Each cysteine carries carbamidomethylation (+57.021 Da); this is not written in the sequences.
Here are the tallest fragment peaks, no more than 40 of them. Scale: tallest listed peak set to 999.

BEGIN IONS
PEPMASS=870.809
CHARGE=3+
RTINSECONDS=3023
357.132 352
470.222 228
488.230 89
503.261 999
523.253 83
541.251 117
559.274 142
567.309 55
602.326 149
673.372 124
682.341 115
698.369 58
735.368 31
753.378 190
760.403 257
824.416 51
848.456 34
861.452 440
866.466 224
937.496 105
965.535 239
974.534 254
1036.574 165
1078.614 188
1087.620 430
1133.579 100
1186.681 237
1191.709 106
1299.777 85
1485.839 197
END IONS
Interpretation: DTASIAPAVEGIDALVILTSAVPQMK 90%
Modifications: none
Calculated mass: 2609.3986 Da
Explained intensity: 60%
Bonds covered: 11 of 25
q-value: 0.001
Measured neutral mass: 2609.405 Da
Labelled peaks:
470.222	b5-H2O
488.230	b5
503.261	y4
559.274	b6
673.372	y6
760.403	y7
861.452	y8
974.534	y9
1087.620	y10
1186.681	y11
1299.777	y12
1485.839	y14

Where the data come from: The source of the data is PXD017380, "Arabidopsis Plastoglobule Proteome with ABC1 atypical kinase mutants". The sample is from Arabidopsis thaliana. Conditions of this sample: strain: Col-0; time: 2.5 weeks growth; medium: soil, 16 hour photoperiod. The protease here was trypsin. Acquisition was done on Q Exactive.